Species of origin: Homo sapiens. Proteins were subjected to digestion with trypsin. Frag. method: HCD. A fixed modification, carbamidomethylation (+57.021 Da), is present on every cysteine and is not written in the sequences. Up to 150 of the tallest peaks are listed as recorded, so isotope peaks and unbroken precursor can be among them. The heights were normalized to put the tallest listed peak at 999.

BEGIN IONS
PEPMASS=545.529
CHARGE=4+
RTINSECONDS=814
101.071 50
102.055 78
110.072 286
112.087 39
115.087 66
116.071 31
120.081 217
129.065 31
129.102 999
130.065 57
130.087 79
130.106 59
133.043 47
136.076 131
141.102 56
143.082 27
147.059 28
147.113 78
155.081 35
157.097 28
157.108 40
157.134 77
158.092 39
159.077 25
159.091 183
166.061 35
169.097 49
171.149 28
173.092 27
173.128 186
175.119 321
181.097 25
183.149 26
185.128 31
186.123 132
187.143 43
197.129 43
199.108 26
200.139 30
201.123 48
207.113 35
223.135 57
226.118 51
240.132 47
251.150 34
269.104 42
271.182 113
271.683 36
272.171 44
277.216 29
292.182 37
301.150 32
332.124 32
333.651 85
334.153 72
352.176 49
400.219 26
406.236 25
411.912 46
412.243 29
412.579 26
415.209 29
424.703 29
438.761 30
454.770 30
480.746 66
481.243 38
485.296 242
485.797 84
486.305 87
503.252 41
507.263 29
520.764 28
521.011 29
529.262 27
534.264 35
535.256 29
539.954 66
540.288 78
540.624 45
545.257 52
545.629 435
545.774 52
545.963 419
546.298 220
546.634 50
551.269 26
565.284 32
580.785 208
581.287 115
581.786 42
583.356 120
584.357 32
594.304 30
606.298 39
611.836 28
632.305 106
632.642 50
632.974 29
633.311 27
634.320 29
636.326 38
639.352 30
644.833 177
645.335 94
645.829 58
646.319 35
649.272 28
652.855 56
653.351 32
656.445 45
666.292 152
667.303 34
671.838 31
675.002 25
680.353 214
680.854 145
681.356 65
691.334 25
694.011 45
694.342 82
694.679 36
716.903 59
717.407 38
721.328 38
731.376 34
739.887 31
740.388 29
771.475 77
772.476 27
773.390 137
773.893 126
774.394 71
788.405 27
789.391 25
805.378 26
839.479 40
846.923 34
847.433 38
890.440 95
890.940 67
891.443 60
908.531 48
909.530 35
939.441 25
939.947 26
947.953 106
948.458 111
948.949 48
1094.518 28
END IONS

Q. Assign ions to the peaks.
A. 175.119 y1+, 223.135 y3++, 352.176 y5++, 480.746 y7++, 580.785 y9++, 644.833 y10++, 680.353 y11++, 773.390 y12++, 846.923 y13++, 890.440 y14++, 947.953 y15++, 632.305 y15+++, 675.002 y16+++, 694.011 y17+++, 157.097 b2+, 400.219 b4+, 634.320 b6+, 157.108 y1-H2O+, 158.092 y1-NH3+, 636.326 y10-NH3++, 671.838 y11-NH3++, 939.441 y15-NH3++, 129.102 a2+, 186.123 int(GK), 200.139 int(AK), 301.150 int(GKD), 334.153 int(FW), 102.055 Imm-E, 112.087 Imm-R-NH3, 120.081 Imm-F, 159.091 Imm-W, 130.106 a2+ iso1, 481.243 y7++ iso1, 581.287 y9++ iso1, 581.786 y9++ iso2, 632.642 y15+++ iso1, 632.974 y15+++ iso2, 633.311 y15+++ iso3, 645.335 y10++ iso1, 680.854 y11++ iso1, 681.356 y11++ iso2, 694.342 y17+++ iso1, 694.679 y17+++ iso2, 773.893 y12++ iso1, 774.394 y12++ iso2, 890.940 y14++ iso1, 891.443 y14++ iso2, 939.947 y15-NH3++ iso1, 948.458 y15++ iso1

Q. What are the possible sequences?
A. VGKDSFWAKAEKEEENRR 99%

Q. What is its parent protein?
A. Drebrin-like protein (DBNL, Q9UJU6), residues 174 to 191.

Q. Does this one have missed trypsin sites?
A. 4 skipped, after K3, K9, K12 and R17.

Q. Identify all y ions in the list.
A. y1, y3, y5, y7, y9, y10, y11, y12, y13, y14, y15, y16 and y17.